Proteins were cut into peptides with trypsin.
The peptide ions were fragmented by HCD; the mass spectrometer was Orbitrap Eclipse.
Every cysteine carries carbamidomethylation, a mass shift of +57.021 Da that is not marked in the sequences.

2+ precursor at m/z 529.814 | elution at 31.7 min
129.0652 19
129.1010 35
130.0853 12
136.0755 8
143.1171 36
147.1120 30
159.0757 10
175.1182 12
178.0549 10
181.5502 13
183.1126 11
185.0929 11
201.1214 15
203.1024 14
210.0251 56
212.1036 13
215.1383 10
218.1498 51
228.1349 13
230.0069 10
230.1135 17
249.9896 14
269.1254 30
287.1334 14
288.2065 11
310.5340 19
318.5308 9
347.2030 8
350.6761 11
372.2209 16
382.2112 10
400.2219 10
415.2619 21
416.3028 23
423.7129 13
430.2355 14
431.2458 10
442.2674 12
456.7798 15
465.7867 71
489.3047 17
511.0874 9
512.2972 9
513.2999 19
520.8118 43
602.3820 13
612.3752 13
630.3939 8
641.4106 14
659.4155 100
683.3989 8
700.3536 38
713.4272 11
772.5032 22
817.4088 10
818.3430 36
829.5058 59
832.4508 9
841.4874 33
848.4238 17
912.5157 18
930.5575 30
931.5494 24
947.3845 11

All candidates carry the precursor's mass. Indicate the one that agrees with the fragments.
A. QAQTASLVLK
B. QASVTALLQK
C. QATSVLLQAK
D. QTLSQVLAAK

Candidate D, QTLSQVLAAK.

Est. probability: 0.90
Peak identities: 147.1120 y1; 218.1498 y2; 829.5058 y8; 415.2619 y8++; 930.5575 y9; 465.7867 y9++; 230.1135 b2; 430.2355 b4; 841.4874 b8; 912.5157 b9; 129.1010 y1-H2O; 130.0853 y1-NH3; 201.1214 y2-NH3; 612.3752 y6-NH3; 456.7798 y9-H2O++; 212.1036 b2-H2O; 520.8118 precursor-H2O++